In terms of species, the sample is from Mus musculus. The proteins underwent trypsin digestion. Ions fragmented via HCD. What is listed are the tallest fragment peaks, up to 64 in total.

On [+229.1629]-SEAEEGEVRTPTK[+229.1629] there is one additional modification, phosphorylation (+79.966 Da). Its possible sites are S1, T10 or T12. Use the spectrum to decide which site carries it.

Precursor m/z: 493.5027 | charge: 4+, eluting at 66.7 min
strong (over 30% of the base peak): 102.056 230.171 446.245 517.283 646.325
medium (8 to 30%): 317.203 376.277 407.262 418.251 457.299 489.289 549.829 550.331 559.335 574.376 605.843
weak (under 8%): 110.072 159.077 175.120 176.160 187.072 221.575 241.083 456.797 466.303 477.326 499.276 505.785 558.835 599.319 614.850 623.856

Modification at T10 explains y2 at 477.326 and y3 at 574.376; modification at T12 does not. Evidence: b2 at 446.245, b3 at 517.283 and b4 at 646.325. Fits T10. Does not fit S1. Position of the modification: T10. Written out: [+229.1629]-SEAEEGEVRT[+79.9663]PTK[+229.1629].

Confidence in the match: 0.99
Identified fragments:
* 102.056 = imm(E)
* 159.077 = internal-EG-CO
* 187.072 = internal-EG
* 230.171 = intact tag
* 317.203 = b1
* 376.277 = y1
* 407.262 = y5-H3PO4^2
* 418.251 = a2
* 446.245 = b2
* 456.797 = y6-H3PO4^2
* 477.326 = y2
* 489.289 = a3
* 499.276 = b3-H2O
* 505.785 = y6^2
* 517.283 = b3
* 549.829 = y8-H3PO4^2
* 574.376 = y3
* 646.325 = b4